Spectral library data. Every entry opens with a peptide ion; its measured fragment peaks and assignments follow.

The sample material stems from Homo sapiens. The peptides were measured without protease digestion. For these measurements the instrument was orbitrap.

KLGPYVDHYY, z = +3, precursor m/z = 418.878
91.055: 3
101.108: 2 [a1]
110.072: 15 [immonium H]
115.087: 1
119.049: 4
127.087: 4 [int. GP-CO]
129.103: 21
136.076: 100 [immonium Y]
141.103: 4 [b3-H2O 2+]
149.023: 2
155.082: 9 [int. GP]
156.077: 2
165.055: 7
181.134: 9
182.082: 9 [y1]
218.279: 3
219.149: 2
224.175: 4 [b2-H2O]
225.099: 6 [int. DH-CO]
233.128: 3 [int. PY-CO]
235.082: 4
236.066: 4
238.155: 6
247.144: 4
253.093: 39 [int. DH]
261.124: 1 [int. PY]
268.167: 4 [int. LGP]
273.135: 4 [int. HY-CO]
282.181: 3 [b3-NH3]
292.166: 1
299.208: 13 [b3]
301.130: 6 [int. HY]
318.145: 3 [int. GPY]
334.151: 4
345.144: 4 [y2]
351.237: 1
352.162: 19 [int. VDH]
368.266: 3 [a4]
378.254: 1 [b4-H2O]
379.237: 1 [b4-NH3]
396.260: 14 [b4]
398.146: 3
401.220: 5
403.235: 4
416.157: 19 [int. DHY]
417.249: 4
431.227: 1 [int. LGPY]
444.150: 1
480.279: 1
482.205: 7 [y3]
487.229: 4
515.225: 8 [int. YVDH]
531.330: 6 [a5]
541.315: 4 [b5-H2O]
542.301: 2 [b5-NH3]
559.325: 18 [b5]
579.215: 1 [y4-H2O]
597.231: 14 [y4]
678.289: 2 [y5-H2O]
696.302: 8 [y5]
737.515: 4
852.437: 1
859.372: 1 [y6]
1254.615: 24 [prec]
Confidence: very strong, 99%

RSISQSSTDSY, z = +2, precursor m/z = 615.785
86.097: 7 [immonium L/I]
101.071: 2 [immonium Q]
110.072: 7
129.102: 44
136.076: 52 [immonium Y]
157.108: 2
165.055: 26
171.077: 5 [int. ST-H2O]
175.072: 10 [int. SS]
182.082: 81 [y1]
189.088: 3 [int. ST]
190.054: 11
199.071: 2 [int. TD-H2O]
203.067: 17 [int. DS]
216.099: 3 [int. SQ]
217.083: 8 [int. TD]
223.108: 11
251.102: 7 [y2-H2O]
258.109: 4
268.093: 3
269.113: 47 [y2]
286.103: 11 [int. STD-H2O]
289.122: 2
304.114: 9 [int. STD]
304.357: 2
320.127: 3
321.174: 3 [b6-H2O 2+]
329.230: 8 [a3]
355.125: 5
357.225: 16 [b3]
366.131: 11 [y3-H2O]
373.135: 5
391.147: 4 [int. SSTD]
426.247: 3 [b4-H2O]
444.258: 10 [b4]
467.178: 2 [y4-H2O]
478.180: 2
544.322: 7 [a5]
572.317: 39 [b5]
631.352: 8 [a6]
641.341: 3 [b6-H2O]
642.320: 2 [b6-NH3]
659.349: 31 [b6]
718.384: 10 [a7]
728.376: 11 [b7-H2O]
729.367: 3
746.378: 29 [b7]
756.396: 15
802.404: 2
803.406: 5
819.431: 16 [a8]
829.422: 10 [b8-H2O]
847.431: 27 [b8]
887.392: 5
890.474: 2
945.433: 7 [b9-NH3]
962.454: 100 [b9]
1002.409: 12
1021.491: 2 [a10]
1031.472: 11 [b10-H2O]
1049.497: 17 [b10]
1050.484: 11
1085.433: 2
1103.460: 13
Confidence: very strong, 99%

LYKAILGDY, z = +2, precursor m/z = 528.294
74.060: 3
84.045: 8
84.082: 28 [immonium K-NH3]
86.097: 100 [immonium L/I]
87.056: 3
88.040: 3 [immonium D]
101.071: 3
102.055: 3
110.072: 7
119.049: 3
120.081: 16
129.066: 3
129.103: 28
132.081: 2
136.076: 87 [immonium Y]
141.103: 2
147.044: 2
165.055: 39
173.056: 4 [int. GD]
175.090: 4
182.081: 87 [y1]
185.129: 3 [int. AI]
197.165: 4
201.124: 4
202.083: 3
217.082: 5
237.088: 2
239.103: 3
245.077: 3
249.160: 22 [a2]
251.103: 6
253.092: 2
260.139: 4
262.071: 3
277.154: 3 [b2]
279.100: 5 [y2-H2O]
286.140: 8 [int. LGD]
292.166: 3 [int. YK]
297.108: 14 [y2]
298.213: 5 [int. AIL]
313.224: 5 [int. KAI]
331.123: 4
354.130: 3 [y3]
369.261: 4
373.181: 3
405.252: 2 [b3]
426.308: 7 [int. KAIL]
458.276: 4 [b4-H2O]
467.212: 4 [y4]
476.288: 19 [b4]
483.330: 2
504.284: 2
536.282: 3
589.376: 16 [b5]
598.357: 11
646.395: 3
702.454: 6 [b6]
761.422: 9 [y7-H2O]
779.428: 16 [y7]
812.399: 3
828.385: 2
874.495: 5 [b8]
942.489: 3 [y8]
943.471: 2
Confidence: very strong, 99%